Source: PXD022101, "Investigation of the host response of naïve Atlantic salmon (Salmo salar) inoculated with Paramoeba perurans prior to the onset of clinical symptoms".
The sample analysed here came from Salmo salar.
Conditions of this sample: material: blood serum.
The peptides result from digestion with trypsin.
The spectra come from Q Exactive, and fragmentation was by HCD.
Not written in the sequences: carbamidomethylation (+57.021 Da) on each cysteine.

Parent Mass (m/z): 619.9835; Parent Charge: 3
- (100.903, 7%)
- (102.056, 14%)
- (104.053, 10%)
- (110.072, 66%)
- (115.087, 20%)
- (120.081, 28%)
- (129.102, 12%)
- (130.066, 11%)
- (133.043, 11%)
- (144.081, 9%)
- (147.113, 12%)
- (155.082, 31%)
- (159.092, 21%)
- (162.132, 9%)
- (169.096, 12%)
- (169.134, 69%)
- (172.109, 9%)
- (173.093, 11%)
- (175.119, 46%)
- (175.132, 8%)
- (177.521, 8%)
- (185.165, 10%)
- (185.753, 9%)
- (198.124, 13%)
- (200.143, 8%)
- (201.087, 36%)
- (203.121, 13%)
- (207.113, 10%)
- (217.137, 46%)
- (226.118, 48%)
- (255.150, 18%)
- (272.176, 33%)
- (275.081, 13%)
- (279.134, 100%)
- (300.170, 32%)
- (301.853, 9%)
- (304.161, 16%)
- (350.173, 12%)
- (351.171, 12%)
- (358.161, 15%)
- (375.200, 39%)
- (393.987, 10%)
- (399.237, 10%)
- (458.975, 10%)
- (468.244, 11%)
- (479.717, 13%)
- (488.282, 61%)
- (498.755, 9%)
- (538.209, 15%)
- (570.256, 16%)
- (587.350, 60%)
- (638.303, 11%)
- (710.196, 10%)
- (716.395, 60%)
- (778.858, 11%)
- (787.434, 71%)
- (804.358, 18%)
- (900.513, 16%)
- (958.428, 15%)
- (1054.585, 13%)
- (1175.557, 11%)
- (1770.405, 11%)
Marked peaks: 102.056: immonium E; 104.053: immonium M; 133.043: immonium C(cam); 159.092: immonium W; 175.119: y1; 272.176: a2; 300.170: b2; 304.161: y2; 375.200: y3; 399.237: b3; 468.244: internal PGLAE; 488.282: y4; 587.350: y5; 716.395: y6; 787.434: y7; 804.358: b6; 900.513: y8; 958.428: b8; 1054.585: y10
Best hit: WLVMCNPGLAEVIAER
Match confidence: 0.99
Also possible: none close
Modified residues: only the fixed ones
Chemical formula: C82H132N22O23S2
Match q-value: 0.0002